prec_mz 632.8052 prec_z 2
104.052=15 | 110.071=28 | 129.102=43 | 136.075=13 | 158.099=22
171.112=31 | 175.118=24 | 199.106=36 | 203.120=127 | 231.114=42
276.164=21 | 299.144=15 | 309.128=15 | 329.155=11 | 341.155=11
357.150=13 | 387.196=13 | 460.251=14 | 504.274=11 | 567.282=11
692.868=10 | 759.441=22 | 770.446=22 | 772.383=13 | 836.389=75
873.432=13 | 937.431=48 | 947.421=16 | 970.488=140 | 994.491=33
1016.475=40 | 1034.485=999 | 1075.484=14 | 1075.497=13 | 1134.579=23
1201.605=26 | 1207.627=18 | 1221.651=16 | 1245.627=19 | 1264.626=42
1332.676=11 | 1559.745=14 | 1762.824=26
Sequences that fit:
1. MVPTGM[Oxidation]GASLER: secure
PTMs: oxidation on M6
Elemental formula: C51H89N15O18S2
Error: +0.6 ppm
Bonds covered: 6 of 11
Neutral mass: 1263.596 Da
Residues the ladder does not order: G5-A8, S9-E11
Interpreted peaks:
mz,ion
1034.485,y10
970.488,y10-CH4SO
203.120,a2
836.389,y8
937.431,y9
231.114,b2
1016.475,y10-H2O
199.106,int. PT
171.112,int. PT-CO
175.118,y1
104.052,imm M
873.432,y9-CH4SO
567.282,y11(2+)
504.274,y4

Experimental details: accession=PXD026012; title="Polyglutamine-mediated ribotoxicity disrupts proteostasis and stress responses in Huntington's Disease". Species in the dataset: Homo sapiens and Mus musculus. Recorded for this sample: method: HCD, Orbitrap MS/MS peak list (MaxQuant). The proteins underwent trypsin digestion. Where isotope peaks gave a fragment's charge, it was converted to its singly charged m/z.